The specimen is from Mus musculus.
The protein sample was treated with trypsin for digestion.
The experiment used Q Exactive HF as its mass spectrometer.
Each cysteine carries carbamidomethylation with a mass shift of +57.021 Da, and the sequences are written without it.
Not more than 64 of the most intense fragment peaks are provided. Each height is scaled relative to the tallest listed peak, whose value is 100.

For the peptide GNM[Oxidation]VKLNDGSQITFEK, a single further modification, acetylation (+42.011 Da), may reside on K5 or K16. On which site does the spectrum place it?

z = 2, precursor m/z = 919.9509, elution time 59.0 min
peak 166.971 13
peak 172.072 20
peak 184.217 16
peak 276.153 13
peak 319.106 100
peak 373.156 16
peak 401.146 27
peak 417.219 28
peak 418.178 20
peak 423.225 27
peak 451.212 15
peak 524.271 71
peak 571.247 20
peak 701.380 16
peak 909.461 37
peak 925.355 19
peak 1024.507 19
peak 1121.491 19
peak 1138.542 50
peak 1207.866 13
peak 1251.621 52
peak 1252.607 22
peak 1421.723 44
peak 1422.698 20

Compatible with y4 at 524.271, y10 at 1138.542 and y11 at 1251.621: K5. Not compatible: K16. With the modification at K5, the peptide reads GNM[Oxidation]VK[Acetyl]LNDGSQITFEK.

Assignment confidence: very high
Peaks accounted for: 172.072 [b2], 276.153 [y2], 319.106 [b3], 401.146 [b4-NH3], 417.219 [int M[Oxidation]VK[Acetyl]], 418.178 [b4], 423.225 [y3], 524.271 [y4], 571.247 [b5-NH3], 909.461 [y8], 1024.507 [y9], 1121.491 [y10-NH3], 1138.542 [y10], 1251.621 [y11], 1421.723 [y12]